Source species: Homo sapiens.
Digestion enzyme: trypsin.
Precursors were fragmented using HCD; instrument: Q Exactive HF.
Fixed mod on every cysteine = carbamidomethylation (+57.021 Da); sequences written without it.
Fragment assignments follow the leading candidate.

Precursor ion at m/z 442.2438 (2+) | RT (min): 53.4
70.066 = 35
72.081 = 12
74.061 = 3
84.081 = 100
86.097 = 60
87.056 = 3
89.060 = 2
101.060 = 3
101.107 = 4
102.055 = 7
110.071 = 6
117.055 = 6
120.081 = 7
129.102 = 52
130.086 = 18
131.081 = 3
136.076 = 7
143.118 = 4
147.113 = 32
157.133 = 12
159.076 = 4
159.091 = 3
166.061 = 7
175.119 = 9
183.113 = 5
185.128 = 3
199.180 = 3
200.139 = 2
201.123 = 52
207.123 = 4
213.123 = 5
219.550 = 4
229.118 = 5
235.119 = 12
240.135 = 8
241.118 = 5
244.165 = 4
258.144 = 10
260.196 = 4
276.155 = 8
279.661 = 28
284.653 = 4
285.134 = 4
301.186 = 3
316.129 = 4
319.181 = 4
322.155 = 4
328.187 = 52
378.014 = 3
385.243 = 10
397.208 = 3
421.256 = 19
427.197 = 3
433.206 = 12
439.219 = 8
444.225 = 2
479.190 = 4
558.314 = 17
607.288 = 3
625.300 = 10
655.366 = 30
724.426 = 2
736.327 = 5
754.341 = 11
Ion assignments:
imm(L/I) 86.097
a2 201.123
y5 2+ 328.187
imm(P) 70.066
y5 655.366
y4 2+ 279.661
y3 421.256
y4 558.314
internal PH 235.119
imm(V) 72.081
y1 175.119
imm(F) 120.081
imm(H) 110.071
b2 229.118
internal HF 285.134
internal PH-CO 207.123
Candidates, best first:
1. DLPHFVR: 80%